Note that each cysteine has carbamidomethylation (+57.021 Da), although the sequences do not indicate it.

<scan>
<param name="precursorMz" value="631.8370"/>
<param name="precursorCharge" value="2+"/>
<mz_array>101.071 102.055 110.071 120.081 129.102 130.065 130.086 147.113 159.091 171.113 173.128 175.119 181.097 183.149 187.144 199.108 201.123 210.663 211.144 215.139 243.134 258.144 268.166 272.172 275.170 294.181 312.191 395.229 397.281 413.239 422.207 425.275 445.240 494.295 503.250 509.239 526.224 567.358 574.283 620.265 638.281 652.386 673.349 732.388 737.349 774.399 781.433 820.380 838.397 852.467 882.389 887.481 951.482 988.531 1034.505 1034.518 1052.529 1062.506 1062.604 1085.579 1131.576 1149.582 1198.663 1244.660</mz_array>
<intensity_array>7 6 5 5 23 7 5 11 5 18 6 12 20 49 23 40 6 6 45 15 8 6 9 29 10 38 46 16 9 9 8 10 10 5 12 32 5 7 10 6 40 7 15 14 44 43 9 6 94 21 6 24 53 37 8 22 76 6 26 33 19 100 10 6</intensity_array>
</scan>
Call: LPTLTVESM(+15.99)QK
Estimated probability: 99%
Formula: C54H95N13O19S
Precursor mass error: +0.5 ppm
Bonds covered: 10 of 10
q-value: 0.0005
Protein: Archaeal/vacuolar-type H+-ATPase subunit C (NCAV_0071, A0A2K5ANQ3)
Protein positions: 260-270
Measured neutral mass: 1261.659 Da
Stretches of unproven order: none
Fragment annotation:
m/z 147.113: y1
m/z 275.170: y2
m/z 422.207: y3
m/z 509.239: y4
m/z 638.281: y5
m/z 737.349: y6
m/z 838.397: y7
m/z 951.482: y8
m/z 1052.529: y9
m/z 1149.582: y10
m/z 211.144: b2
m/z 312.191: b3
m/z 425.275: b4
m/z 129.102: y1-H2O
m/z 130.086: y1-NH3
m/z 258.144: y2-NH3
m/z 445.240: y4-CH4SO
m/z 574.283: y5-CH4SO
m/z 620.265: y5-H2O
m/z 673.349: y6-CH4SO
m/z 774.399: y7-CH4SO
m/z 820.380: y7-H2O
m/z 887.481: y8-CH4SO
m/z 988.531: y9-CH4SO
m/z 1034.518: y9-H2O
m/z 1085.579: y10-CH4SO
m/z 1131.576: y10-H2O
m/z 294.181: b3-H2O
m/z 183.149: a2
m/z 397.281: a4
m/z 171.113: internal PT-CO
m/z 173.128: internal TV-CO
m/z 181.097: internal PT-H2O
m/z 187.144: internal TL-CO
m/z 199.108: internal PT
m/z 201.123: internal TV
m/z 215.139: internal TL
m/z 413.239: internal PTLT
m/z 101.071: Imm-Q
m/z 102.055: Imm-E

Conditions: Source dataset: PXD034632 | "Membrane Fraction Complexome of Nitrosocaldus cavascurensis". The sample was prepared from Candidatus Nitrosocaldus cavascurensis. The study investigates the subunit composition of the archaeal ammonia monooxygenase (AMO) complex using blue-native PAGE complexome profiling of membrane protein complexes. This dataset covers the thermophilic ammonia-oxidizing archaeon Nitrosocaldus cavascurensis, grown as a bioreactor batch culture; selected gel bands from one membrane preparation were analysed by mass spectrometry. Recorded for this sample: material: cell membrane fraction; medium: freshwater medium with 1 mM ammonium chloride and 1 mM pyruvate; setting: bioreactor batch culture at 68 °C, pH 7.0; extract: n-dodecyl-beta-D-maltoside solubilized membrane proteins, blue-native PAGE gel bands. Digestion was done with trypsin. Data were collected on Q Exactive HF. The software merged each recognised isotope cluster into one peak at charge 1.